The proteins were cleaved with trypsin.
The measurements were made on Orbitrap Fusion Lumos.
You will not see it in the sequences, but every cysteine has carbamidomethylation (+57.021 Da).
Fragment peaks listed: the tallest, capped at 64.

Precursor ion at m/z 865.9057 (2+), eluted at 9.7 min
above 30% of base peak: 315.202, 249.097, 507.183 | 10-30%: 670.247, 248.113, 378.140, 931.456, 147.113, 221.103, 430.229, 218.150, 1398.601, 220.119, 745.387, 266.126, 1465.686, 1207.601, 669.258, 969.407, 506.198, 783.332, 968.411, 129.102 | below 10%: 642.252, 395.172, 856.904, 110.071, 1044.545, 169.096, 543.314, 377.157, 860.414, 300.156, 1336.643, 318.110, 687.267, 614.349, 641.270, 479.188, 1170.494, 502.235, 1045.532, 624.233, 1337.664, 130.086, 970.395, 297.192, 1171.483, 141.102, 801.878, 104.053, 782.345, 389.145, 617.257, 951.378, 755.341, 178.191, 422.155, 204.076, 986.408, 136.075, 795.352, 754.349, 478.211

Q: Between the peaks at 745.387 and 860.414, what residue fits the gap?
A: The match is aspartate (D): gap 115.027, residue mass 115.027.

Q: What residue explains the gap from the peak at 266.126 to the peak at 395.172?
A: Observed difference: 129.046. Matching residue: glutamate (E). Residue mass: 129.043.

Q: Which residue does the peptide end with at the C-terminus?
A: K (lysine).

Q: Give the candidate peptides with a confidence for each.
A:
1. QHEEYIADMALDPAK	high, 99%

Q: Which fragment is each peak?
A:
mz,ion
315.202,y3
249.097,b2-NH3
507.183,b4-NH3
670.247,b5-NH3
248.113,b2-H2O
378.140,b3-NH3
931.456,y9
147.113,y1
430.229,y4
218.150,y2
1398.601,b12-H2O
745.387,y7
266.126,b2
1465.686,y13
1207.601,y11
669.258,b5-H2O
969.407,b8-NH3
506.198,b4-H2O
783.332,b6-NH3
968.411,b8-H2O
129.102,y1-H2O
395.172,b3
856.904,prec-H2O++
110.071,immonium H
1044.545,y10
169.096,int PA
543.314,y5
377.157,b3-H2O
860.414,y8
300.156,int IAD
1336.643,y12
318.110,int ADM
687.267,b5
614.349,y6
1170.494,b10-H2O
130.086,y1-NH3
297.192,y3-H2O
1171.483,b10-NH3
141.102,int PA-CO
801.878,y14++
104.053,immonium M
782.345,b6-H2O
389.145,int ADMA
422.155,int EEY
986.408,b8
136.075,immonium Y

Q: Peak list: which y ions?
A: y1, y2, y3, y4, y5, y6, y7, y8, y9, y10, y11, y12, y13 and y14.

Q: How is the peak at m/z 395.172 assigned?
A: The ion observed at m/z 395.172 is b3. It represents the first 3 residues (QHE), charge 1+.

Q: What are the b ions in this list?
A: b2, b3, b5 and b8.

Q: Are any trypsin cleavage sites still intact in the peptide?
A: None.